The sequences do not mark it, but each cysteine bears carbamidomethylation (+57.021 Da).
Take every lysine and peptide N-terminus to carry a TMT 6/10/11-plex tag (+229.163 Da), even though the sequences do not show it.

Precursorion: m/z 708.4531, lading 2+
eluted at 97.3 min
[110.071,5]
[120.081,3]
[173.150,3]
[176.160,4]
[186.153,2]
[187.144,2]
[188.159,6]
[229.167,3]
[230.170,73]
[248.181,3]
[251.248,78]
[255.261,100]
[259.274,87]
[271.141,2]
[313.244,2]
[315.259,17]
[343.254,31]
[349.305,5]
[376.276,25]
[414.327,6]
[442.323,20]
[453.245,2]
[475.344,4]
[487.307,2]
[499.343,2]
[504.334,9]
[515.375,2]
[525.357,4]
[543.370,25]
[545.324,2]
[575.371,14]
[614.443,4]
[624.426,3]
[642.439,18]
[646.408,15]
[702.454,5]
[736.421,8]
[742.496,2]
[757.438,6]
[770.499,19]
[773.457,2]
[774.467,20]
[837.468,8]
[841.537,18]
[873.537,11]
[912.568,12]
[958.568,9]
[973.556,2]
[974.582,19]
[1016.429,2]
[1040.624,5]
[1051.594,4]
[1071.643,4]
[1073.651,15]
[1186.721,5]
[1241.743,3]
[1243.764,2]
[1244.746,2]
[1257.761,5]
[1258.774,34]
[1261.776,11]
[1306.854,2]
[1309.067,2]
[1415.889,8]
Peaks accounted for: 376.276 = y1, 504.334 = y2, 575.371 = y3, 646.408 = y4, 774.467 = y5, 873.537 = y6, 974.582 = y7, 1073.651 = y8, 343.254 = b1, 442.323 = b2, 543.370 = b3, 642.439 = b4, 770.499 = b5, 841.537 = b6, 912.568 = b7, 1040.624 = b8, 487.307 = y2-NH3, 757.438 = y5-NH3, 525.357 = b3-H2O, 624.426 = b4-H2O, 315.259 = a1, 414.327 = a2, 515.375 = a3, 614.443 = a4, 1415.889 = prec, 271.141 = internal-QAA, 230.170 = intact tag
Ranking:
* LVTVQAAQK	0.99
Calculated monoisotopic mass: 1414.8913 Da
Precursor error: +0.2 ppm
Bonds covered: 8 of 8
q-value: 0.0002
Source protein: Uncharacterized protein (AM593_08724, A0A3L5TUR2)
Protein's organism: Mytilus galloprovincialis
Precursor neutral mass: 1414.892 Da

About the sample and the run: Biological source: Mytilus galloprovincialis. The sample: run type: fraction series; material: gills; mixed conditions: control, solvent control (acetone) and TDCPP 10 µg/L at 7 and 28 days; extract: high pH reversed-phase peptide fraction; fraction: fraction 7. The digest was prepared with trypsin. Instrument used: LTQ Orbitrap Elite.